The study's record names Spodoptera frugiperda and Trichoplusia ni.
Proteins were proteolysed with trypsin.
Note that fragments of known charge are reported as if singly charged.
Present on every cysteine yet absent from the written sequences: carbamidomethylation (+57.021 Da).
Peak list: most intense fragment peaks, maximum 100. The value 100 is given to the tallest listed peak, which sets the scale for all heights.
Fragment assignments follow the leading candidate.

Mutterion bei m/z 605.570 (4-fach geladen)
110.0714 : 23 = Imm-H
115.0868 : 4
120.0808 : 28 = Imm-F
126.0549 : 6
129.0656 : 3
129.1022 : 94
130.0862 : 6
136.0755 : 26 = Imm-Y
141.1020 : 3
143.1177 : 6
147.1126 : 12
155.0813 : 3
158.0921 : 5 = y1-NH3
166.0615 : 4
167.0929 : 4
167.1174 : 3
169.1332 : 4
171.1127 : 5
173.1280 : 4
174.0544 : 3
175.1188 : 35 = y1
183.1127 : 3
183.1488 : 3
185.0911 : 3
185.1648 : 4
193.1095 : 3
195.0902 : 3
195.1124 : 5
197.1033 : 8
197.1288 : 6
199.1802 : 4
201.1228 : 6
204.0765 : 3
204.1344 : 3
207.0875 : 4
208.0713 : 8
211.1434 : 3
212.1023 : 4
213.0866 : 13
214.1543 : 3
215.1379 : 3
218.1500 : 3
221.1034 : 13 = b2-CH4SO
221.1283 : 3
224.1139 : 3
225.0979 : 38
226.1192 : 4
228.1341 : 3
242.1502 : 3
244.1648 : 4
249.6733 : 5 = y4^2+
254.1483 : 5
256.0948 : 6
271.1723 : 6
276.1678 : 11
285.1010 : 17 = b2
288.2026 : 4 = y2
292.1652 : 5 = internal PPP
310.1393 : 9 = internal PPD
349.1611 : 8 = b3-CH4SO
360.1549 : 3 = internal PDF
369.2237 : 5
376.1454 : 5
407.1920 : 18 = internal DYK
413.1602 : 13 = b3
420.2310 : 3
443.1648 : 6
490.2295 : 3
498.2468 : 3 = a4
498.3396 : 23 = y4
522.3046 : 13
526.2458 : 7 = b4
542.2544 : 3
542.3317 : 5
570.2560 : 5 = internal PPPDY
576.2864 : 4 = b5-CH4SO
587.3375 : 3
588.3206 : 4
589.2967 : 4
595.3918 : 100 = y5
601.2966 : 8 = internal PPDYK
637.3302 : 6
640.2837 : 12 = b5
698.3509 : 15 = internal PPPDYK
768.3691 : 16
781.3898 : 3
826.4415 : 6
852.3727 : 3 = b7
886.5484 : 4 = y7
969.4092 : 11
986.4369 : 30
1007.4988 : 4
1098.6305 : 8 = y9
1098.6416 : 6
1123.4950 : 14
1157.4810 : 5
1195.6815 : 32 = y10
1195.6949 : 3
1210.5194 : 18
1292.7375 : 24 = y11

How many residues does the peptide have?
20 residues.

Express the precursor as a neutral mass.
The value is 2418.251 Da, the product of (m/z − 1.00728) and 4.

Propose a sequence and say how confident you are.
M[Oxidation]HQINPDFKPPPDYKPPIIR, 0.99

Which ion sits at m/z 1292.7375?
m/z 1292.7375 is identified as y11, representing the last 11 residues (PPPDYKPPIIR), charge 1+.

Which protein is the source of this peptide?
Branchpoint-bridging protein (LOC118270041, A0A9R0EC58, Spodoptera frugiperda), residues 332 to 351 (shared; other genes: 1).